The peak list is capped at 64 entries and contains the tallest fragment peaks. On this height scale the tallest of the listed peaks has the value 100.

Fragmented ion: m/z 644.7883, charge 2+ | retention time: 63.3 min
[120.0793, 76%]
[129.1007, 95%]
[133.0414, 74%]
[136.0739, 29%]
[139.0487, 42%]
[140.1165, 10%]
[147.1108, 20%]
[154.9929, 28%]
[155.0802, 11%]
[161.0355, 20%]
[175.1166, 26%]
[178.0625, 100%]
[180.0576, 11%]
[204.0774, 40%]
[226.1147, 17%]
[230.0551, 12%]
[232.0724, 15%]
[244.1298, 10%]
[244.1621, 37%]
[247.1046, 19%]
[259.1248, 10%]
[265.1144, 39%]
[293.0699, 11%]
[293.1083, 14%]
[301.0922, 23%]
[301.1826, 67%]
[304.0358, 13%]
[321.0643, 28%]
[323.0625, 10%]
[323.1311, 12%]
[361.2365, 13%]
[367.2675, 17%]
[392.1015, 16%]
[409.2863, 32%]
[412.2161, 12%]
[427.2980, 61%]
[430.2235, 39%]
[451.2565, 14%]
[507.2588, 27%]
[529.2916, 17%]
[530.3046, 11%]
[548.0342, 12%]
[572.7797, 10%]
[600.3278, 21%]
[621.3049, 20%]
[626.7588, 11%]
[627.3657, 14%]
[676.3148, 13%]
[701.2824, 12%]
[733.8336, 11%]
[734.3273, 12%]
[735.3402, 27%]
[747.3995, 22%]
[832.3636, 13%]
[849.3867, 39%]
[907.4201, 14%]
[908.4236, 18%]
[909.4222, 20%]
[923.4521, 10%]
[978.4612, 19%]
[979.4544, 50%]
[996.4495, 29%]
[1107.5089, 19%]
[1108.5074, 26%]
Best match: EYFNNNGFQR
Probability: 0.99
Mods: none
Explained intensity: 21%
Measured neutral mass: 1287.562 Da
Interpreted peaks:
175.1166 y1
507.2588 y4
621.3049 y5
735.3402 y6
849.3867 y7
996.4495 y8
293.1083 b2
832.3636 y7-NH3
265.1144 a2
120.0793 immonium F
136.0739 immonium Y

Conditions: Proteins were digested with trypsin. Instrument = Orbitrap Exploris 480; fragmentation = HCD.